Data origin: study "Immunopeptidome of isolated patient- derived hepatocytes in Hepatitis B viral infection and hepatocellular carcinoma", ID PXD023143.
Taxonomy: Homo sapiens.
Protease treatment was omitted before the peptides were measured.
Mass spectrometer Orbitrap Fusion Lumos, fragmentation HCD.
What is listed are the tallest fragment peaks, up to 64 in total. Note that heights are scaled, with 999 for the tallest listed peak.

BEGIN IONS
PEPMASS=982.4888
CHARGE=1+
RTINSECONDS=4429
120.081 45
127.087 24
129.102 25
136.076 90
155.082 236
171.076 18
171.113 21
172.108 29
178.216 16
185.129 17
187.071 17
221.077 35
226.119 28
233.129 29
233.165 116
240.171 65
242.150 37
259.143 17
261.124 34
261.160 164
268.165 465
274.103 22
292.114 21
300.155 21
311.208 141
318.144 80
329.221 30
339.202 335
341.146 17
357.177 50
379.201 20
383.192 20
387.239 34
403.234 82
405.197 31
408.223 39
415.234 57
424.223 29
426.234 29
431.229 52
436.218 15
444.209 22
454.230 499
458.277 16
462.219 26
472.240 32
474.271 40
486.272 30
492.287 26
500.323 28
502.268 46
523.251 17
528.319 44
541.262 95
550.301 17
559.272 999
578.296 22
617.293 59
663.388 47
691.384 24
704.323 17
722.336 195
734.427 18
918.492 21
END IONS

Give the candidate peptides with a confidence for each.
1. FLYPGLADS (99%)

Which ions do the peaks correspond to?
- 221.077: y2
- 292.114: y3
- 405.197: y4
- 462.219: y5
- 559.272: y6
- 722.336: y7
- 261.160: b2
- 424.223: b3
- 578.296: b5
- 691.384: b6
- 274.103: y3-18
- 444.209: y5-18
- 541.262: y6-18
- 704.323: y7-18
- 233.165: a2
- 550.301: a5
- 663.388: a6
- 242.150: internal-GLA
- 268.165: internal-PGL
- 300.155: internal-LAD
- 318.144: internal-YPG
- 339.202: internal-PGLA
- 357.177: internal-GLAD
- 431.229: internal-LYPG
- 454.230: internal-PGLAD
- 120.081: imm(F)
- 136.076: imm(Y)

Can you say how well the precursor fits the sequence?
The m/z should be 982.4880 in theory, so the error is +0.8 ppm.